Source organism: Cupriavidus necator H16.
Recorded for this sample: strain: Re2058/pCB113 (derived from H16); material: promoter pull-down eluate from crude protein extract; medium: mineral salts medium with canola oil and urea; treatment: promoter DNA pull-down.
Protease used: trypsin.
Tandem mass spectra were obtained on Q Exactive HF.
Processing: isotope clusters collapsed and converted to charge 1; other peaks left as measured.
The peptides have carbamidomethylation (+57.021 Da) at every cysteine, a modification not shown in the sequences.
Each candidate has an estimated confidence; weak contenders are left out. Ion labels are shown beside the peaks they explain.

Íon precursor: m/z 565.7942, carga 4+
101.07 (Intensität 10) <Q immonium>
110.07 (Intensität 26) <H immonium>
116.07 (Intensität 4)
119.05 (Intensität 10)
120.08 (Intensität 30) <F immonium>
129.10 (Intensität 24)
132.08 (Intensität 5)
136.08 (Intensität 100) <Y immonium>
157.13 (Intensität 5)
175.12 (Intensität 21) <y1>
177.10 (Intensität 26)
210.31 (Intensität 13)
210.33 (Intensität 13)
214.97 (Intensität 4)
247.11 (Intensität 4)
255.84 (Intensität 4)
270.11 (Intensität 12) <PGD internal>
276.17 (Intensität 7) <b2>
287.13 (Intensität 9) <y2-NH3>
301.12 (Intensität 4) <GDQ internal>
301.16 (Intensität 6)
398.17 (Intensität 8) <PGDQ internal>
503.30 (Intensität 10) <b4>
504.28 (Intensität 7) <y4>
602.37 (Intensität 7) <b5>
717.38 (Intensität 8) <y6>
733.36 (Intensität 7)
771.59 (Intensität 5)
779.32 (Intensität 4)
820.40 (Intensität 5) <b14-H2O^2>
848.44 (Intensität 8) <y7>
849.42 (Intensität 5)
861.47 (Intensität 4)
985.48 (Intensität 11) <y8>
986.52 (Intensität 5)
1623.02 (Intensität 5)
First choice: FKQVVYPGDQLHMNVTVER
Est. probability: 90%
Modifications: none | Elemental formula: C101H158N28O29S | Monoisotopic mass: 2259.1470 Da | Precursor mass error: +0.3 ppm | Cleavages seen: 8 of 18 | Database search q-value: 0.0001 | Source protein: 3-hydroxyacyl-[acyl-carrier-protein] dehydratase FabZ (fabZ, Q0KA27) | Taxon: Cupriavidus necator | Precursor neutral mass: 2259.148 Da | Stretches of unproven order: F1-K2, Q3-V4, Y6-L11, N14-V15, T16-E18